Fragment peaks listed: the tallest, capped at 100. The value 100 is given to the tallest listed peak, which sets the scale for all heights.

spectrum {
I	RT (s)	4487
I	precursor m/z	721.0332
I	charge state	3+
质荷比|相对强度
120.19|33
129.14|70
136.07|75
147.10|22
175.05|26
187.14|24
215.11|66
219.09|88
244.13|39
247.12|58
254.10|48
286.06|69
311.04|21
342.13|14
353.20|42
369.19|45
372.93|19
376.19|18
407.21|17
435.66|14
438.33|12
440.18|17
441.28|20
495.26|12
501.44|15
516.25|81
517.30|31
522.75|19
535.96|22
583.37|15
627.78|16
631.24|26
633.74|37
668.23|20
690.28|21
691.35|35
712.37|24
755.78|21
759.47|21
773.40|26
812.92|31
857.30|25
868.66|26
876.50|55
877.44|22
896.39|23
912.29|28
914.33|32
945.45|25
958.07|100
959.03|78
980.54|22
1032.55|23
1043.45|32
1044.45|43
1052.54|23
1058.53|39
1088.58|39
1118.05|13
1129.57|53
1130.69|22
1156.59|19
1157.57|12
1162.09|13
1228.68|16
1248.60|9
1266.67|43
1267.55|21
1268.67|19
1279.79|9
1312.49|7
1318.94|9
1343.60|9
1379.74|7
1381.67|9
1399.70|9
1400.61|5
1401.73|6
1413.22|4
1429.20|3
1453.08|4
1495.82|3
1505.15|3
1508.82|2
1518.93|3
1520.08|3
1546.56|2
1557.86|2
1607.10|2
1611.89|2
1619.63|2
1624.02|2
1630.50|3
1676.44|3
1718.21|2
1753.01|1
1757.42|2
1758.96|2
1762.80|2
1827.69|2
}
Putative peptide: VFYENEIHALWKDFPPR
How sure: 0.99
Molecular formula: C104H145N25O26
Calculated mass: 2160.0793 Da
Mass error: -0.7 ppm
Explained intensity: 43%
Bond coverage: 13 of 16
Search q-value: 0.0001
Precursor neutral mass: 2160.078 Da
Residues whose order the peaks leave open: V1-F2, E4-N5
Peak identities:
958.07,y15^2+
219.09,a2
516.25,y4
136.07,imm Y
247.12,b2
876.50,y14^2+
1129.57,y9
254.10,y2-18
369.19,y3
1266.67,y10
1058.53,y8
633.74,y10^2+
120.19,imm F
517.30,y4 M+1
175.05,y1
631.24,y5
945.45,y7
1032.55,b8
1130.69,y9 M+1
690.28,y11^2+
1267.55,y10 M+1
759.47,y6
1248.60,y10-18
1379.74,y11
1508.82,y12

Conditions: Taxon: Xenopus laevis. Experimental condition: material: egg extract; extract: biotinylated H3.3 N-terminal tail peptide pull-down, streptavidin beads. Proteolysis: trypsin. Spectra were acquired by HCD fragmentation; the instrument was Orbitrap Fusion. Fragment m/z values are accurate only to about 0.5.